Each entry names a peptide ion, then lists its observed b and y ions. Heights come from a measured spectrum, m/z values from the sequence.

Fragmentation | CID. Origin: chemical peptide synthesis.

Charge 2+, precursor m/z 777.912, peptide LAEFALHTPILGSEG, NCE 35
292.114 5 y3
314.171 2 b3
349.135 17 y4
391.713 1 b7^2+
442.237 1 b8^2+
461.239 3 b4
462.219 39 y5
490.764 1 b9^2+
512.277 1 y10^2+
532.277 5 b5
547.306 5 b10^2+
575.304 5 y6
603.848 18 b11^2+
621.330 1 y12^2+
632.358 21 b12^2+
645.361 7 b6
672.356 13 y7
675.874 19 b13^2+
685.851 4 y13^2+
721.370 1 y14^2+
740.396 57 b14^2+
782.420 2 b7
883.467 21 b8
910.463 12 y9
980.520 2 b9
1023.547 9 y10
1093.604 100 b10
1094.584 58 y11
1206.688 97 b11
1241.652 4 y12
1263.710 19 b12
1350.742 13 b13
1370.695 1 y13

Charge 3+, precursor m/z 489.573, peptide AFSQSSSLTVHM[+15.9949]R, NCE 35
175.119 1 y1
219.113 10 b2
230.110 1 y3^2+
279.644 1 y4^2+
306.145 1 b3
322.154 1 y2
330.168 1 y5^2+
386.710 1 y6^2+
430.226 2 y7^2+
434.203 1 b4
459.213 1 y3
473.742 3 y8^2+
517.258 9 y9^2+
521.235 1 b5
558.282 1 y4
573.283 1 b11^2+
581.288 7 y10^2+
624.804 100 y11^2+
646.801 1 b12^2+
659.329 1 y5
698.338 2 y12^2+
772.413 1 y6
808.384 1 b8
909.431 1 b9
946.477 1 y8
1008.500 1 b10
1033.510 1 y9

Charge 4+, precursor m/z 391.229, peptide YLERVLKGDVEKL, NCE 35
132.102 1 y1
195.123 1 y3^2+
244.658 1 y4^2+
260.197 1 y2
263.489 1 y7^3+
277.155 4 b2
281.653 1 b4^2+
301.183 1 y8^3+
301.520 1 b7^3+
302.171 1 y5^2+
320.527 1 b8^3+
331.187 1 b5^2+
334.206 1 y9^3+
358.870 4 b9^3+
386.240 1 y10^3+
387.729 1 b6^2+
394.729 1 y7^2+
406.197 1 b3
429.254 100 y11^3+
451.271 3 y8^2+
451.777 3 b7^2+
466.949 88 y12^3+
477.605 1 b12^3+
480.287 1 b8^2+
488.308 2 y4
500.806 1 y9^2+
537.801 1 b9^2+
562.298 1 b4
578.856 1 y10^2+
587.335 4 b10^2+
603.335 1 y5
643.377 3 y11^2+
651.856 1 b11^2+
660.356 1 y6
661.367 1 b5
715.904 1 b12^2+
774.451 1 b6
788.451 1 y7
902.546 1 b7

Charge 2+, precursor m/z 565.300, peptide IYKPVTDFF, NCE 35
166.086 11 y1
277.155 34 b2
301.189 1 b5^2+
313.155 26 y2
351.713 1 b6^2+
405.250 19 b3
409.226 4 b7^2+
427.226 1 y7^2+
428.182 3 y3
482.761 100 b8^2+
502.302 1 b4
508.758 3 y8^2+
529.229 14 y4
601.371 25 b5
628.298 1 y5
702.419 14 b6
725.350 96 y6
817.445 39 b7
853.445 99 y7
964.514 70 b8
1016.509 14 y8

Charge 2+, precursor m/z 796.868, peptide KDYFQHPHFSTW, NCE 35
244.129 3 b2
306.145 7 y2
393.177 1 y3
407.193 4 b3
410.193 1 b6^2+
456.212 1 y7^2+
520.241 2 y8^2+
527.249 5 b8^2+
540.245 6 y4
554.261 5 b4
600.783 18 b9^2+
644.299 20 b10^2+
675.307 14 y10^2+
677.304 37 y5
682.320 16 b5
694.823 59 b11^2+
732.820 22 y11^2+
774.357 100 y6
819.378 76 b6
911.416 18 y7
916.431 4 b7
1039.474 5 y8
1053.490 26 b8
1186.543 8 y9
1200.558 13 b9
1287.591 5 b10
1349.606 9 y10
1388.638 1 b11
1464.633 4 y11

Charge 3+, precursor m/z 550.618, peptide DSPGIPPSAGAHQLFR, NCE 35
175.119 1 y1
203.066 1 b2
218.139 1 y3^2+
282.169 1 y4^2+
300.119 1 b3
322.187 1 y2
350.698 1 y5^2+
357.140 1 b4
386.217 1 y6^2+
435.271 1 y3
450.246 1 y8^2+
470.225 13 b5
493.762 1 y9^2+
544.262 1 b12^2+
563.330 1 y4
567.277 1 b6
590.815 100 y11^2+
608.291 1 b13^2+
647.357 2 y12^2+
664.330 1 b7
664.833 1 b14^2+
675.867 4 y13^2+
700.389 1 y5
724.394 6 y14^2+
738.367 1 b15^2+
751.362 1 b8
767.910 1 y15^2+
771.426 1 y6
822.399 1 b9
828.448 1 y7
879.421 1 b10
899.485 1 y8
950.458 1 b11
986.517 1 y9
1083.569 1 y10
1087.517 1 b12
1180.622 1 y11